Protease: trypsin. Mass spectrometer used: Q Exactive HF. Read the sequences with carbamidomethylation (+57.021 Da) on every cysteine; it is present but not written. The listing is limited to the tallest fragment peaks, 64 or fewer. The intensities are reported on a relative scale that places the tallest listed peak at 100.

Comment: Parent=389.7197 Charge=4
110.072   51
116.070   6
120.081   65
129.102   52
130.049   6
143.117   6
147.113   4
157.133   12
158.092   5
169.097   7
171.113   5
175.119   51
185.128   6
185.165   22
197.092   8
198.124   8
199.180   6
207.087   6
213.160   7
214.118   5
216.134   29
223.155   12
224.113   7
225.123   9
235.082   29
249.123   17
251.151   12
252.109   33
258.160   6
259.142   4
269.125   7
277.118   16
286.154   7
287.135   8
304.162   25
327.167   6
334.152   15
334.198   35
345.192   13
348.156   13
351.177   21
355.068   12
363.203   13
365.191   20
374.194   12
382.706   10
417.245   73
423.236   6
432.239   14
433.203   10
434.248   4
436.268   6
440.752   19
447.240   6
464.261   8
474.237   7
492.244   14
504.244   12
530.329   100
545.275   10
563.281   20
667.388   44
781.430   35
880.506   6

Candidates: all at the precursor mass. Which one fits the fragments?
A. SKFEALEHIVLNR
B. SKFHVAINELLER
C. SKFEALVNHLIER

SKFEALVNHLIER, labeled C. How many b and y ions does each candidate match? 8 for A, 6 for B and 13 for C.

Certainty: near certain
Annotated peaks: 175.12 y1; 304.16 y2; 417.25 y3; 530.33 y4; 667.39 y5; 334.20 y5(2+); 781.43 y6; 880.51 y7; 440.75 y7(2+); 216.13 b2; 363.20 b3; 492.24 b4; 563.28 b5; 158.09 y1-17; 286.15 y2-18; 287.14 y2-17; 382.71 y6-17(2+); 432.24 y7-17(2+); 198.12 b2-18; 345.19 b3-18; 474.24 b4-18; 545.28 b5-18; 157.13 internal AL-28; 185.13 internal AL; 185.17 internal LV-28; 213.16 internal LV; 214.12 internal VN; 223.16 internal HL-28; 224.11 internal NH-28; 249.12 internal FE-28; 251.15 internal HL; 252.11 internal NH; 277.12 internal FE; 348.16 internal FEA; 351.18 internal VNH; 365.19 internal NHL; 464.26 internal LVNH; 110.07 H immonium; 120.08 F immonium